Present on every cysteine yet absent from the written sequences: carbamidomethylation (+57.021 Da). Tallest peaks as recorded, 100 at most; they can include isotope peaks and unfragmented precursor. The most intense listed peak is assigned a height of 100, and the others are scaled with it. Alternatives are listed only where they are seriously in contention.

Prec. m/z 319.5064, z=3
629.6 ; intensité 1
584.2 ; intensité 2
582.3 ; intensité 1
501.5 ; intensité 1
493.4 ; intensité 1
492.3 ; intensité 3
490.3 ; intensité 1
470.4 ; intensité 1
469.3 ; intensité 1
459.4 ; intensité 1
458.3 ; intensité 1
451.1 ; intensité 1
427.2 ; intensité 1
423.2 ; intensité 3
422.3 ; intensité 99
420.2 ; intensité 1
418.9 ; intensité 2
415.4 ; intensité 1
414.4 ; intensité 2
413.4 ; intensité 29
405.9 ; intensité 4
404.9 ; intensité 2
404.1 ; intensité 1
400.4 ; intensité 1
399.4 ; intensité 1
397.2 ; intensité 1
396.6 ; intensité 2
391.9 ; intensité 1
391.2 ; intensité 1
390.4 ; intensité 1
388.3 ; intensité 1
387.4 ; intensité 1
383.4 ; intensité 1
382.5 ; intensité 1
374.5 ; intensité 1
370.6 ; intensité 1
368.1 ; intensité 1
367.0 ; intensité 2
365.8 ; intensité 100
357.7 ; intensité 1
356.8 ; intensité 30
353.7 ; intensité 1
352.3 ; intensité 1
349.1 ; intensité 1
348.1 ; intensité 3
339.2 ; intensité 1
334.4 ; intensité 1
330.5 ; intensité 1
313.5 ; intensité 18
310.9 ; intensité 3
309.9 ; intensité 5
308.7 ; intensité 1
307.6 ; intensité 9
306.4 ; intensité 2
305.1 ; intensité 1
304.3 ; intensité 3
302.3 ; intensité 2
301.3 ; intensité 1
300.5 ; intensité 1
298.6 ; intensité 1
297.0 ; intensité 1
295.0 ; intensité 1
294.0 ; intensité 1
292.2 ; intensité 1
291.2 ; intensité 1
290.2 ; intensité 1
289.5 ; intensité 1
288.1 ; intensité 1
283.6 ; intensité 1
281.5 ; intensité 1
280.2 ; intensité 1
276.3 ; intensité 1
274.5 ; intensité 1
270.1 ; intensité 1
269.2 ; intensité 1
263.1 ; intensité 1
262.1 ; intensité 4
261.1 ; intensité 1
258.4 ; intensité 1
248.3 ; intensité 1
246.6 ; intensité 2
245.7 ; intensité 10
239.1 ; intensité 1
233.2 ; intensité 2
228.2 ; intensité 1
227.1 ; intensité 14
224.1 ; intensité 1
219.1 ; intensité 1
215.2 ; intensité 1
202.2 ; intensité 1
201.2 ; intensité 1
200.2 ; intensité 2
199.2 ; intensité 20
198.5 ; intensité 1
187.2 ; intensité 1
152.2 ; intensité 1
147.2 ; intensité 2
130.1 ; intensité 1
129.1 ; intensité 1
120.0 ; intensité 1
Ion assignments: y(6)^2 365.8 | y(7)^2 422.3 | y(6)-18^2 356.8 | y(7)-18^2 413.4 | a(2) 199.2 | precursor-18^3 313.5 | b(2) 227.1 | b(7)^2 405.9 | y(2) 262.1 | b(6)^2 348.1 | y(4) 492.3 | y(1) 147.2 | y(4) 13C 493.4
Rank 1: ILTHTEDK, confident, 99%
Modified residues: none
Chemical formula: C41H69N11O15
Bond coverage: 5 of 7
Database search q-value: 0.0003
Protein match: ATP-dependent Clp protease proteolytic subunit (clpP, P80244)
Precursor neutral mass: 955.497 Da
Residues whose order the peaks leave open: T3-H4, T5-E6

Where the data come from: The specimen is from Bacillus subtilis subsp. subtilis str. 168. The proteins were cleaved with trypsin. For these spectra the fragmentation method was CID. Fragment m/z values are accurate only to about 0.5.